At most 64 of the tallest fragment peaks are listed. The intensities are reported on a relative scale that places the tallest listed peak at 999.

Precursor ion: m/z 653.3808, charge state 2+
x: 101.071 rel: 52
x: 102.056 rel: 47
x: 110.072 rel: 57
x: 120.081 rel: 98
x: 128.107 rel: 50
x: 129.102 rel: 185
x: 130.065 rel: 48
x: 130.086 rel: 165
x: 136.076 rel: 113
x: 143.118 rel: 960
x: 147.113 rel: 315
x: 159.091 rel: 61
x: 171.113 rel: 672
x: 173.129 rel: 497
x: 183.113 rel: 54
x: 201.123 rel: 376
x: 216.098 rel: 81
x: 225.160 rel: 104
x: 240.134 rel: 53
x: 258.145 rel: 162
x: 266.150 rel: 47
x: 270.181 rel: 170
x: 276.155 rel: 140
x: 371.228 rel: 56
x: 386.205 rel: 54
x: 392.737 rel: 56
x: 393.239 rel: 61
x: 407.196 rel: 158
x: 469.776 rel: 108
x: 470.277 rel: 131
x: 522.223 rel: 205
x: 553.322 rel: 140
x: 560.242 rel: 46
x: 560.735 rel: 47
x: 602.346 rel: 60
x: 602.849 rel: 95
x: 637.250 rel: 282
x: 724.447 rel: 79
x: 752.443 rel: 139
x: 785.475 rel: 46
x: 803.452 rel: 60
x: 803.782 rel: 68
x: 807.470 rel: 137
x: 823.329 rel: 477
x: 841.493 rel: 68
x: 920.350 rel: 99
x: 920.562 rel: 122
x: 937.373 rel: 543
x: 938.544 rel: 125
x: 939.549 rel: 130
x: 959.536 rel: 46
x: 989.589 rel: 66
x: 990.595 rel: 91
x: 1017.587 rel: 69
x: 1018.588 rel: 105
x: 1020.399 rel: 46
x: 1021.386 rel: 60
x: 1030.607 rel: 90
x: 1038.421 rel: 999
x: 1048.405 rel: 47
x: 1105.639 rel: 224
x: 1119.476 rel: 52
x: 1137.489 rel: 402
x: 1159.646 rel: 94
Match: SLGQIYRVLEK
Certainty: 99%
PTMs: none | Calculated monoisotopic mass: 1304.7452 Da | Precursor error: +1.4 ppm | Intensity explained: 29% | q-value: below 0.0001 | From protein: Vesicular glutamate transporter 2 (Slc17a6, Q8BLE7) | Position in protein: 23-33 | Protein's organism: Mus musculus | Neutral mass: 1304.747 Da
Peak annotations:
x: 101.071 rel: 52 id: Q immonium
x: 102.056 rel: 47 id: E immonium
x: 110.072 rel: 57 id: unassigned
x: 120.081 rel: 98 id: unassigned
x: 128.107 rel: 50 id: unassigned
x: 129.102 rel: 185 id: y1-H2O
x: 130.065 rel: 48 id: unassigned
x: 130.086 rel: 165 id: y1-NH3
x: 136.076 rel: 113 id: Y immonium
x: 143.118 rel: 960 id: unassigned
x: 147.113 rel: 315 id: y1
x: 159.091 rel: 61 id: unassigned
x: 171.113 rel: 672 id: unassigned
x: 173.129 rel: 497 id: a2
x: 183.113 rel: 54 id: b2-H2O
x: 201.123 rel: 376 id: b2
x: 216.098 rel: 81 id: unassigned
x: 225.160 rel: 104 id: unassigned
x: 240.134 rel: 53 id: b3-H2O
x: 258.145 rel: 162 id: b3
x: 266.150 rel: 47 id: unassigned
x: 270.181 rel: 170 id: unassigned
x: 276.155 rel: 140 id: y2
x: 371.228 rel: 56 id: y3-H2O
x: 386.205 rel: 54 id: b4
x: 392.737 rel: 56 id: unassigned
x: 393.239 rel: 61 id: unassigned
x: 407.196 rel: 158 id: unassigned
x: 469.776 rel: 108 id: unassigned
x: 470.277 rel: 131 id: unassigned
x: 522.223 rel: 205 id: unassigned
x: 553.322 rel: 140 id: y9^2+
x: 560.242 rel: 46 id: unassigned
x: 560.735 rel: 47 id: unassigned
x: 602.346 rel: 60 id: unassigned
x: 602.849 rel: 95 id: unassigned
x: 637.250 rel: 282 id: unassigned
x: 724.447 rel: 79 id: unassigned
x: 752.443 rel: 139 id: unassigned
x: 785.475 rel: 46 id: unassigned
x: 803.452 rel: 60 id: unassigned
x: 803.782 rel: 68 id: unassigned
x: 807.470 rel: 137 id: y6
x: 823.329 rel: 477 id: unassigned
x: 841.493 rel: 68 id: unassigned
x: 920.350 rel: 99 id: unassigned
x: 920.562 rel: 122 id: y7
x: 937.373 rel: 543 id: unassigned
x: 938.544 rel: 125 id: unassigned
x: 939.549 rel: 130 id: unassigned
x: 959.536 rel: 46 id: unassigned
x: 989.589 rel: 66 id: unassigned
x: 990.595 rel: 91 id: unassigned
x: 1017.587 rel: 69 id: unassigned
x: 1018.588 rel: 105 id: unassigned
x: 1020.399 rel: 46 id: unassigned
x: 1021.386 rel: 60 id: unassigned
x: 1030.607 rel: 90 id: b9
x: 1038.421 rel: 999 id: unassigned
x: 1048.405 rel: 47 id: unassigned
x: 1105.639 rel: 224 id: y9
x: 1119.476 rel: 52 id: unassigned
x: 1137.489 rel: 402 id: unassigned
x: 1159.646 rel: 94 id: b10

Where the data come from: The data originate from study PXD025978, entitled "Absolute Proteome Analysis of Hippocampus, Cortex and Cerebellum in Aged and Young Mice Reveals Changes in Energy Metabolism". The specimen is from Mus musculus. Sample conditions: strain: C57BL/10J; extract: SDS lysate, MED FASP LysC and trypsin digest. Digestion: trypsin. The measurements used Q Exactive HF as the mass spectrometer and HCD for fragmentation.